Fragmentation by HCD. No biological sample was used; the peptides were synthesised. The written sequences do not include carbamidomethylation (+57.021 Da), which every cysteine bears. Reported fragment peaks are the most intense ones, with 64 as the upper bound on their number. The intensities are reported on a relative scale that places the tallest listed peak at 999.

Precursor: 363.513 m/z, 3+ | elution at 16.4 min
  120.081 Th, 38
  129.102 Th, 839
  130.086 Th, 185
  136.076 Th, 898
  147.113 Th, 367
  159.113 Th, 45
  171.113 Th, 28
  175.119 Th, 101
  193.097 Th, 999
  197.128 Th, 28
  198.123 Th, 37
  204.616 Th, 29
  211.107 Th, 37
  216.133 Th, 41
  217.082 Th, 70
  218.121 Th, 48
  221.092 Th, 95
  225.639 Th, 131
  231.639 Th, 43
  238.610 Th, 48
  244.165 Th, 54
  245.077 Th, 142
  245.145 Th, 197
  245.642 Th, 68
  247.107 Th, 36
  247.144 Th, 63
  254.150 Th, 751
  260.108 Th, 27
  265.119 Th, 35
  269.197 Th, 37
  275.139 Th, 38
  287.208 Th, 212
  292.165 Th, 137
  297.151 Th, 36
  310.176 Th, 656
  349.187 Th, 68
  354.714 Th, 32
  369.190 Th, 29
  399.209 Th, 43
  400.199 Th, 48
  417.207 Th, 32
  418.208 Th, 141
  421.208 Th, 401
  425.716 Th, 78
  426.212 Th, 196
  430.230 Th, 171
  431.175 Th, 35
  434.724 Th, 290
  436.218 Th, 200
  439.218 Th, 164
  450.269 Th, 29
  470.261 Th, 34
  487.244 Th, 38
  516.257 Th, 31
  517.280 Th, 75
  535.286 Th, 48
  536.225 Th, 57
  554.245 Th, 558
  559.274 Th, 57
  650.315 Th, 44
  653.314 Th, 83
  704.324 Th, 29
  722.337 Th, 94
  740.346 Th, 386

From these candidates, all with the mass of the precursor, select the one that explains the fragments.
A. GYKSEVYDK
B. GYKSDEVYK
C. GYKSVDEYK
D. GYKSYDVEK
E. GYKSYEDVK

GYKSVDEYK, listed as C. The b and y ion matches total 8 for A, 9 for B, 13 for C, 8 for D and 8 for E.

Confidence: 99%
Matched peaks: y1+ at 147.11 | y2+ at 310.18 | y3+ at 439.22 | y4+ at 554.25 | y5+ at 653.31 | y6+ at 740.35 | y7++ at 434.72 | y8++ at 516.26 | b2+ at 221.09 | b3+ at 349.19 | b4+ at 436.22 | b5+ at 535.29 | b6+ at 650.32 | y1-H2O+ at 129.10 | y1-NH3+ at 130.09 | y2-H2O+ at 292.17 | y3-H2O+ at 421.21 | y3-H2O++ at 211.11 | y6-H2O+ at 722.34 | y7-H2O++ at 425.72 | y7-NH3++ at 426.21 | b4-H2O+ at 418.21 | b5-H2O+ at 517.28 | a2+ at 193.10 | internal KS-H2O at 198.12 | internal KS at 216.13 | internal DE-CO at 217.08 | internal DE at 245.08 | internal KSVD at 430.23 | internal SVDE at 431.18 | immonium Y at 136.08